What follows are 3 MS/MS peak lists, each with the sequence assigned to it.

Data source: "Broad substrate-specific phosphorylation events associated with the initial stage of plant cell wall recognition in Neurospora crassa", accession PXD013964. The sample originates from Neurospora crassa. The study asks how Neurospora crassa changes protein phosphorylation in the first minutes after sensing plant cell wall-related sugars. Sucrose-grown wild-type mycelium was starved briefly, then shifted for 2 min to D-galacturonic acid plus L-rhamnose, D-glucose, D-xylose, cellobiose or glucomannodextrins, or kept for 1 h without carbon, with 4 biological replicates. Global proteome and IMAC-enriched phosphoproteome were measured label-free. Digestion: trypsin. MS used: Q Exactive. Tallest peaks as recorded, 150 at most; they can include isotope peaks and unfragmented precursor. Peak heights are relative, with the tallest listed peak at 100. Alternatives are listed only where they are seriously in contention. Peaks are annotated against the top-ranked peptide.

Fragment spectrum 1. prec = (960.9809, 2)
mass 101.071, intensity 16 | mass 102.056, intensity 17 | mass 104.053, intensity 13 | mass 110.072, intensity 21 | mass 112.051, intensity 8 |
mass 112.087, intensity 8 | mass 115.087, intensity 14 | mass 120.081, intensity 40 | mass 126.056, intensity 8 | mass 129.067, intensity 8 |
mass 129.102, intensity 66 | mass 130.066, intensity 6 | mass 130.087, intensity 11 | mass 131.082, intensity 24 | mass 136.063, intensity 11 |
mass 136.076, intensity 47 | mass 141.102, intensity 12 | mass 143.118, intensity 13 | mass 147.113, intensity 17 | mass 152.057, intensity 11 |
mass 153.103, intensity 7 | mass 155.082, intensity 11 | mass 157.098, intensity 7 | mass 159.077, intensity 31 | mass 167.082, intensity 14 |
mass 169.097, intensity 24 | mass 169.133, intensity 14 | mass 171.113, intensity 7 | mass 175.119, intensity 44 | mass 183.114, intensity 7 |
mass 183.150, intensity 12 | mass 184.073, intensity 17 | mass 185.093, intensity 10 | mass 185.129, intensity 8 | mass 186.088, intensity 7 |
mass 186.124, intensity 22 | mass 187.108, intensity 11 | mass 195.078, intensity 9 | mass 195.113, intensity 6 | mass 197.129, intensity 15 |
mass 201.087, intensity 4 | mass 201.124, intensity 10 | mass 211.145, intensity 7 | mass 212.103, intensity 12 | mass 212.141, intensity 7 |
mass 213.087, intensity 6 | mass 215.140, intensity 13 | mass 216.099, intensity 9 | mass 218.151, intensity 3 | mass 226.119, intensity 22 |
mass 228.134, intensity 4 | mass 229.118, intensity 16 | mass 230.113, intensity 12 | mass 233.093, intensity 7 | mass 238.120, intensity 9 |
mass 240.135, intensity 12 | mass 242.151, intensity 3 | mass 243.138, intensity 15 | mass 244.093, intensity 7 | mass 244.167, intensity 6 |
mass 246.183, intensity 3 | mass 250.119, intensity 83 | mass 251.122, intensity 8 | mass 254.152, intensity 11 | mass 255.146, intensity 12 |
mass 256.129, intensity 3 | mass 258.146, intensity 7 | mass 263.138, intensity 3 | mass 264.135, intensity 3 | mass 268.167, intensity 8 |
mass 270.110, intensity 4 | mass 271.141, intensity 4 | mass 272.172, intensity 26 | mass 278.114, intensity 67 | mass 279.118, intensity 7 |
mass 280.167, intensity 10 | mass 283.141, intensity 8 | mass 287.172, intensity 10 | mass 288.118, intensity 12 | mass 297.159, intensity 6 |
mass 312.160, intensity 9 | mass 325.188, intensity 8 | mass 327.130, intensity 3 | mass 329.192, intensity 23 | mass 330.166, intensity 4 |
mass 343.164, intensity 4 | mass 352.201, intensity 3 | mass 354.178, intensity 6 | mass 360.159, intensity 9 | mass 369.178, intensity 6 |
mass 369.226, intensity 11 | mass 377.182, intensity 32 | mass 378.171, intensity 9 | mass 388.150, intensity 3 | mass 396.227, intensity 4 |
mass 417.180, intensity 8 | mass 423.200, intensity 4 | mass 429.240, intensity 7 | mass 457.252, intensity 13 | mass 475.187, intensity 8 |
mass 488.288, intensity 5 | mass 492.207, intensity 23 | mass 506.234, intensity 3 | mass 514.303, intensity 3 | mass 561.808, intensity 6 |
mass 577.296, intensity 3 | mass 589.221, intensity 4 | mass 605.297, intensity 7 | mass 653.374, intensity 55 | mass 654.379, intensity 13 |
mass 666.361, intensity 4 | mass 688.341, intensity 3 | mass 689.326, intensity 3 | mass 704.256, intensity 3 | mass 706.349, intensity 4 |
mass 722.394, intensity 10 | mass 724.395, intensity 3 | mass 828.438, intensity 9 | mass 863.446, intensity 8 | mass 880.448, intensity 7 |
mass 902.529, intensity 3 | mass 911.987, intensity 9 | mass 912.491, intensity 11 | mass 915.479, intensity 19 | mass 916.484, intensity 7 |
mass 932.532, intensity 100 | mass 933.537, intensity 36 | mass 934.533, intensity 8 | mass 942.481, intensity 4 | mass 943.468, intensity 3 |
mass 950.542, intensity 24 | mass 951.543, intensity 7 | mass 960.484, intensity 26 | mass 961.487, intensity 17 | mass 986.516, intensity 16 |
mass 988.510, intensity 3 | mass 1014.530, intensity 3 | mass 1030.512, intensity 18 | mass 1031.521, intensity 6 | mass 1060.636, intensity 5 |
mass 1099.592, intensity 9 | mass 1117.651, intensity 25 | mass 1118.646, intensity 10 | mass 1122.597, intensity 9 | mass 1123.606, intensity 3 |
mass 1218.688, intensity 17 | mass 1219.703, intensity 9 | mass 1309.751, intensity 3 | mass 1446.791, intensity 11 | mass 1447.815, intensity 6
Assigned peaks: 175.119 [y1 +R], 272.172 [y2 +P], 329.192 [y3 +G], 457.252 [y4 +Q], 653.374 [y6 +PV], 1030.512 [y9 +PLS[Phospho]], 278.114 [b2 +NY], 377.182 [b3 +V], 492.207 [b4 +D], 605.297 [b5 +L], 988.510 [b9], 255.146 [y2-NH3], 722.394 [y7-H3PO4], 932.532 [y9-H3PO4], 1060.636 [y10-H3PO4], 1117.651 [y11-H3PO4], 1218.688 [y12-H3PO4], 360.159 [b3-NH3], 475.187 [b4-NH3], 250.119 [a2], 577.296 [a5], 911.987 [precursor-H3PO4++], 283.141 [internal-QGP], 287.172 [internal-TGK], 325.188 [internal-PVQ], 330.166 [internal-DLT], 506.234 [internal-KPLS[Phospho]], 101.071 [imm(Q)], 112.087 [imm(R-NH3)], 136.076 [imm(Y)], 251.122 [a2 M+1], 279.118 [b2 M+1], 654.379 [y6 M+1], 912.491 [precursor-H3PO4++ M+1], 933.537 [y9-H3PO4 M+1], 934.533 [y9-H3PO4 M+2], 1031.521 [y9 M+1], 1118.646 [y11-H3PO4 M+1]
Sequence: NYVDLTGKPLS[Phospho]PVQGPR
Confidence: 0.99
PTMs: phosphorylation on S11
Bond coverage: 11 of 16
From protein: Enhancer of polycomb-like protein 1 (epl-1, Q7S747)

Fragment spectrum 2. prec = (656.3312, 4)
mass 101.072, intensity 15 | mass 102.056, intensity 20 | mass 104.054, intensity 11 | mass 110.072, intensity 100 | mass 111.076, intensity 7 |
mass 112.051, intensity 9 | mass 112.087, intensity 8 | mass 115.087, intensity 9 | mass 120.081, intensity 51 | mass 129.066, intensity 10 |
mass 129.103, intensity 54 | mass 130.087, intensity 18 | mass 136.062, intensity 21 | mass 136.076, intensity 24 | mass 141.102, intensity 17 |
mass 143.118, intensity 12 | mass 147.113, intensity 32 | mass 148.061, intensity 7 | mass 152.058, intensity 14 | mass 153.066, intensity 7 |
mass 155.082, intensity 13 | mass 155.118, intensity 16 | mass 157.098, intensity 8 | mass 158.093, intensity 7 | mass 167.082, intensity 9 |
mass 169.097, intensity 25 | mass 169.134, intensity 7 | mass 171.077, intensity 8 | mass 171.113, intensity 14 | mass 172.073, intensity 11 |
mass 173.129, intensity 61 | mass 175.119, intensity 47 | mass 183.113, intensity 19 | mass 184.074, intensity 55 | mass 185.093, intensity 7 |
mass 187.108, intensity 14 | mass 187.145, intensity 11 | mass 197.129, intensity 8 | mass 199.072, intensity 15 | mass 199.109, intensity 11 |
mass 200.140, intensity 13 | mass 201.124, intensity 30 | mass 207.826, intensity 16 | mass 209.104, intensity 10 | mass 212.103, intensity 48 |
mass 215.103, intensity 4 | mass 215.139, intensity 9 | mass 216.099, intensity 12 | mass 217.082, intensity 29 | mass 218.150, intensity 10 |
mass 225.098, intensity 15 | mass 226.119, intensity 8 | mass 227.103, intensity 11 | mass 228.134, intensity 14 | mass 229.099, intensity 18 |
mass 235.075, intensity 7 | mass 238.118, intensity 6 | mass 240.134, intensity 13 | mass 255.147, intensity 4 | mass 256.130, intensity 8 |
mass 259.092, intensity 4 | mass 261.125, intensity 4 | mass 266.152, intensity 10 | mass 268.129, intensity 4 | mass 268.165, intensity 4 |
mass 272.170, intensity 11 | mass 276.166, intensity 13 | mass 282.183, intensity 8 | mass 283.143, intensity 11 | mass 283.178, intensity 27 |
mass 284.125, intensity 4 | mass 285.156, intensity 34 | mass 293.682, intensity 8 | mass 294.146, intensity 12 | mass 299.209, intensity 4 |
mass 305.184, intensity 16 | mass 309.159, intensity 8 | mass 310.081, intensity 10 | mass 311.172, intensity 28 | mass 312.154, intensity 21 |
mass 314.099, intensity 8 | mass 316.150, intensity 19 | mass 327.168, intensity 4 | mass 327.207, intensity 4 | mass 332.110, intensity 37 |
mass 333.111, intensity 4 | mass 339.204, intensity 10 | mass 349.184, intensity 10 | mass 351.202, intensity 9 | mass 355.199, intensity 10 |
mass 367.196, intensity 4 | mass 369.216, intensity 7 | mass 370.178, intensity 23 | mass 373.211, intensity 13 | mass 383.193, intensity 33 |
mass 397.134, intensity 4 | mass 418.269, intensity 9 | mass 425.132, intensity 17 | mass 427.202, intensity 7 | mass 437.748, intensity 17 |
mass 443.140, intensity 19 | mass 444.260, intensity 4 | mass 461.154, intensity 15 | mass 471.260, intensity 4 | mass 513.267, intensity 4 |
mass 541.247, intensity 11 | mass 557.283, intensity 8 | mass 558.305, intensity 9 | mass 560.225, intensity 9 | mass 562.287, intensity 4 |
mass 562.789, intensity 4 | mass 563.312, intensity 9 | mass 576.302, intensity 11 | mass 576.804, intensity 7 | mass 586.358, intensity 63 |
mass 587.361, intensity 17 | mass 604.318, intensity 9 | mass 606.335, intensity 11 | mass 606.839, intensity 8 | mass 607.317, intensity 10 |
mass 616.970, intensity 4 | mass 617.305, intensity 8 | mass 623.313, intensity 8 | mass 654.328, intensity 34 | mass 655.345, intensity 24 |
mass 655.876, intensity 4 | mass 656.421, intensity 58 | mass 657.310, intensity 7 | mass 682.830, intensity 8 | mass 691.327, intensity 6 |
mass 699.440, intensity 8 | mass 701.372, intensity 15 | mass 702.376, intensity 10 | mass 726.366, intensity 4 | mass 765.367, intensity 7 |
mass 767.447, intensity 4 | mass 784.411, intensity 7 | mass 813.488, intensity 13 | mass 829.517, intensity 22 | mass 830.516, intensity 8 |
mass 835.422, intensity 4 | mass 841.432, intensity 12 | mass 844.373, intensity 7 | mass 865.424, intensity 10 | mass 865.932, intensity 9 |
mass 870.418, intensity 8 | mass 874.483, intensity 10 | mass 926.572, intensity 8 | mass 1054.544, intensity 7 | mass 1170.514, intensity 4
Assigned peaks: 147.113 [y1 +K], 218.150 [y2 +A], 305.184 [y3 +S], 418.269 [y4 +L], 586.358 [y6 +PA], 293.682 [y6++], 699.440 [y7 +I], 813.488 [y8 +N], 926.572 [y9 +L], 129.066 [b2 +AG], 310.081 [b3 +T[Phospho]], 129.103 [y1-H2O], 130.087 [y1-NH3], 200.140 [y2-H2O], 201.124 [y2-NH3], 212.103 [b3-H3PO4], 311.172 [b4-H3PO4], 576.302 [b13-H3PO4++], 726.366 [b16-H3PO4++], 101.072 [a2], 226.119 [internal-PAG], 228.134 [internal-AGV], 282.183 [internal-IPA], 285.156 [internal-GAGV], 369.216 [internal-PALS], 104.054 [imm(M)], 112.087 [imm(R-NH3)], 120.081 [imm(F)], 576.804 [b13-H3PO4++ M+1], 587.361 [y6 M+1]
Sequence: AGT[Phospho]VPSRFPAGAGVNSM[Oxidation]LNIPALSAK
Confidence: 0.85
Alternatives: AGTVPS[Phospho]RFPAGAGVNSM[Oxidation]LNIPALSAK (confidence 0.05)
PTMs: phosphorylation on T3 and oxidation on M17
Bond coverage: 10 of 25
From protein: RNA binding protein Jsn1 (NCU06199, Q7SBC4)

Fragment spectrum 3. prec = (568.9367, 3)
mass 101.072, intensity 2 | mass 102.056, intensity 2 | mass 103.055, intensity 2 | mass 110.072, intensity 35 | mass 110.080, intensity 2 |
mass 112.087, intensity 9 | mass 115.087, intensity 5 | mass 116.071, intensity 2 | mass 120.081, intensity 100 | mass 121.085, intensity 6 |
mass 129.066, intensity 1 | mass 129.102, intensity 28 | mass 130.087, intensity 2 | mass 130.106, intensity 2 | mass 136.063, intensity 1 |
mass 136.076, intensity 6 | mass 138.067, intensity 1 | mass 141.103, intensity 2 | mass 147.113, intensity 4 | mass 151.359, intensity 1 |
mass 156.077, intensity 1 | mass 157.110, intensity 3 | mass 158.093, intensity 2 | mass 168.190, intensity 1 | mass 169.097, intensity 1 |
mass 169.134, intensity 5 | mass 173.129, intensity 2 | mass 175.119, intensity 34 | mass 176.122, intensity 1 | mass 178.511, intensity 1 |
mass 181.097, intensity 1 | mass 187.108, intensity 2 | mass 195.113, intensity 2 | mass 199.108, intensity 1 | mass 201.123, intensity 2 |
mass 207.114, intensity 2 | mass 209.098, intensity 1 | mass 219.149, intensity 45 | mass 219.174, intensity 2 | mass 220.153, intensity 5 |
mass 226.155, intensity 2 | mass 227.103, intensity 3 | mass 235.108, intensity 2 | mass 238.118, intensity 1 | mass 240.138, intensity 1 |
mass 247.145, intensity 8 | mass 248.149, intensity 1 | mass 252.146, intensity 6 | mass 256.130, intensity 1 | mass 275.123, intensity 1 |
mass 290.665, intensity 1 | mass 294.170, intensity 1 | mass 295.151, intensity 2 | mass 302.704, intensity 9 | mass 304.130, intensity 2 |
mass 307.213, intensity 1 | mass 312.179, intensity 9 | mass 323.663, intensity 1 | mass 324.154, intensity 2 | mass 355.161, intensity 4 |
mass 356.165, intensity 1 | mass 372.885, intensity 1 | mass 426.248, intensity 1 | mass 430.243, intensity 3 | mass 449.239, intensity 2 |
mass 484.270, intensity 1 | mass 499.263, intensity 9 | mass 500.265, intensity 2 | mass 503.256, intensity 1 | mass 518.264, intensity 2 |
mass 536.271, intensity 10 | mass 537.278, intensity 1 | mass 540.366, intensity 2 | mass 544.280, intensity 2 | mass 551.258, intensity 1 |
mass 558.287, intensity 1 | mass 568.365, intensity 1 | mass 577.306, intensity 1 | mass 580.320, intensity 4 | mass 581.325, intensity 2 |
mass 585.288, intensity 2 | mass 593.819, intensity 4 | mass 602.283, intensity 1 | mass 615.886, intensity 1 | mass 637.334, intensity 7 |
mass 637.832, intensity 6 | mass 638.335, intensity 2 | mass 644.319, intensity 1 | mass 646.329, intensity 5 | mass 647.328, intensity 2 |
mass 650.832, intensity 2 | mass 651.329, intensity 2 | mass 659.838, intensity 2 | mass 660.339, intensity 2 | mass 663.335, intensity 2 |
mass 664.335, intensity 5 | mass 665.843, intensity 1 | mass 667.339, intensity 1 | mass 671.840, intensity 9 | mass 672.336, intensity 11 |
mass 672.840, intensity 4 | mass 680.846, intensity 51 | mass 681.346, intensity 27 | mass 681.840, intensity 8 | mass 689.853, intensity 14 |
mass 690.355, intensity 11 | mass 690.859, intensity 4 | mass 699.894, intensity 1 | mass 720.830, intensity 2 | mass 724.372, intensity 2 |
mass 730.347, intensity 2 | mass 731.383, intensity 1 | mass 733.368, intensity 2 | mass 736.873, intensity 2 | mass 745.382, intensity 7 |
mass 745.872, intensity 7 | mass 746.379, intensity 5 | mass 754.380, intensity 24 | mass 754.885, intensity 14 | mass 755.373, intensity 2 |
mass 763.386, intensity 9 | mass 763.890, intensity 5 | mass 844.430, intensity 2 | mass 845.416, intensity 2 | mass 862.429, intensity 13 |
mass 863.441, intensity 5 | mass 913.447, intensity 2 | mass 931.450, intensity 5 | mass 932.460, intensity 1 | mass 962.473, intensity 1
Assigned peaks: 175.119 [y1 +R], 312.179 [y2 +H], 449.239 [y3 +H], 536.271 [y4 +S], 664.335 [y5 +Q], 862.429 [y7 +PT], 247.145 [b2 +VF], 157.110 [y1-H2O], 158.093 [y1-NH3], 294.170 [y2-H2O], 295.151 [y2-NH3], 518.264 [y4-H2O], 323.663 [y5-H2O++], 324.154 [y5-NH3++], 931.450 [y8-H3PO4], 544.280 [y9-H3PO4++], 593.819 [y10-H3PO4++], 637.334 [y11-H3PO4++], 680.846 [y12-H3PO4++], 720.830 [y12-H2O++], 754.380 [y13-H3PO4++], 219.149 [a2], 169.097 [internal-SV-H2O], 181.097 [internal-PT-H2O], 187.108 [internal-SV], 199.108 [internal-PT], 207.114 [internal-FS-CO], 235.108 [internal-FS], 430.243 [internal-SSVR], 551.258 [internal-PTQSH], 101.072 [imm(Q)], 110.072 [imm(H)], 112.087 [imm(R-NH3)], 120.081 [imm(F)], 121.085 [imm(F) M+1], 176.122 [y1 M+1], 220.153 [a2 M+1], 248.149 [b2 M+1], 537.278 [y4 M+1], 637.832 [y11-H3PO4++ M+1], 638.335 [y11-H3PO4++ M+2], 681.346 [y12-H3PO4++ M+1], 754.885 [y13-H3PO4++ M+1], 932.460 [y8-H3PO4 M+1]
Sequence: VFSSVRS[Phospho]PTQSHHR
Confidence: 0.98
PTMs: phosphorylation on S7
Bond coverage: 7 of 13
From protein: Transcription factor BYE1 (NCU05943, Q7S2D5)